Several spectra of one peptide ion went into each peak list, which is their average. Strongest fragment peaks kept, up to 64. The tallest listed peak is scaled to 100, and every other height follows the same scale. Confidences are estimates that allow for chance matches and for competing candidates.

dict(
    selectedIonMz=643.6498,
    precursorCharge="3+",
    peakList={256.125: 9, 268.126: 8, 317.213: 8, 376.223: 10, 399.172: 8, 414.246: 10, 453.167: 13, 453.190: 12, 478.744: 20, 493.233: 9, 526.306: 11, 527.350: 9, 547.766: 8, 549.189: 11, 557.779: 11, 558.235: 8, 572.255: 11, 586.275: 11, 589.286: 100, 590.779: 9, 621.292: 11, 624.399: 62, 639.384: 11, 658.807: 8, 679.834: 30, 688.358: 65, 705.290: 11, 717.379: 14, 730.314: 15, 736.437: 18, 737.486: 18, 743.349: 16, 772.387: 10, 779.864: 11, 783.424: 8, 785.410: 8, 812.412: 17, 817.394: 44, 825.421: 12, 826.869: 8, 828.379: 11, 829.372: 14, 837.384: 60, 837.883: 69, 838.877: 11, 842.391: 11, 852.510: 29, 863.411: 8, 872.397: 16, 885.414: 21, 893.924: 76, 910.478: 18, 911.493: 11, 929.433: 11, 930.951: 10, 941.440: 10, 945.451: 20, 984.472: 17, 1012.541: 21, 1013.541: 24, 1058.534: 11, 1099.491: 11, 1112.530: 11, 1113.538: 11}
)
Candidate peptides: {"AALDAEHYLQEVGAQEGK": "very strong, 99%"}
Elemental formula: C83H129N23O30; Cleavages seen: 11 of 17; Order taken from the database: A5-E6, H7-Y8, G13-E16, G17-K18
Labelled peaks: int(DAEH) (453.167); b10-H2O++ (547.766); y6-NH3 (572.255); y6 (589.286); b11++ (621.292); y12++ (679.834); y7 (688.358); y14++ (779.864); y8 (817.394); y15-H2O++ (828.379); y15++ (837.384); y15++ isotope (837.883); b16++ (863.411); y16-NH3++ (885.414); y16++ (893.924); y17++ (929.433); y9 (945.451); b9 (984.472); y10 (1058.534); b10 (1112.530); b10 isotope (1113.538)

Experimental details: Biological source: Zea mays. Fragmentation: CID.